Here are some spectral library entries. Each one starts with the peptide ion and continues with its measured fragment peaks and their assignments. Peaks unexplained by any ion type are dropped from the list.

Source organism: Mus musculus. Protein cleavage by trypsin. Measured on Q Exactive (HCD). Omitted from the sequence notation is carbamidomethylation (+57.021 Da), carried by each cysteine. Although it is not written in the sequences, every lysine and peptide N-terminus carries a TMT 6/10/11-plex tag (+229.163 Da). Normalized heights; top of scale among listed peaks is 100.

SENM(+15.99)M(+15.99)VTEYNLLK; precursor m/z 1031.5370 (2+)
136.076	8	imm. Y
230.170	100	cleaved tag
289.207	13	a1
317.202	26	b1
376.276	89	y1
418.249	18	a2
446.245	34	b2
489.360	38	y2
532.293	24	a3
560.288	31	b3
602.443	14	y3
643.326	15	b4-CH4SO
716.487	15	y4
879.550	19	y5
999.531	10	precursor-CH4SO 2+
1000.038	18	precursor-CH4SO 2+ iso1
1008.595	11	y6
1109.640	13	y7
Confidence: high

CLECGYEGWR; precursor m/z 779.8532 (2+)
112.088	10	imm. R-NH3
136.076	26	imm. Y
158.093	21	y1-NH3
159.092	38	imm. W
175.119	61	y1
216.113	10	internal GW-CO
230.171	100	cleaved tag
244.109	14	internal GW
344.172	7	y2-NH3
362.206	30	a1
390.201	45	b1
418.220	44	y3
475.291	8	a2
503.285	15	b2
632.328	23	b3
792.359	9	b4
849.380	26	b5
927.377	12	y7
984.449	13	a6
1012.444	12	b6
1141.493	9	b7
1169.506	7	y9
1198.502	7	b8
Confidence: high

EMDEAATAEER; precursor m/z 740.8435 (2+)
158.092	22	y1-NH3
175.119	100	y1
201.087	11	internal EA
230.170	64	cleaved tag
287.135	15	y2-NH3
304.161	69	y2
331.218	32	a1
359.213	46	b1
490.252	11	b2
605.280	64	b3
734.324	35	b4
747.364	13	y7
805.360	30	b5
876.403	52	b6
959.432	14	b7-H2O
1122.472	13	y10
Confidence: high

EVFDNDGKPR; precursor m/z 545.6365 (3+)
112.087	9	imm. R-NH3
120.081	12	imm. F
158.093	8	y1-NH3
175.119	14	y1
230.170	71	cleaved tag
255.145	24	y2-NH3
272.172	16	y2
331.218	14	a1
343.729	100	y4 2+
359.213	35	b1
415.287	25	internal GK
430.287	8	a2
449.751	7	y6-NH3 2+
458.263	18	y6 2+
458.283	14	b2
589.314	4	y8 2+
605.350	10	b3
638.847	5	y9 2+
686.451	8	y4
720.377	28	b4
949.449	13	b6
Confidence: high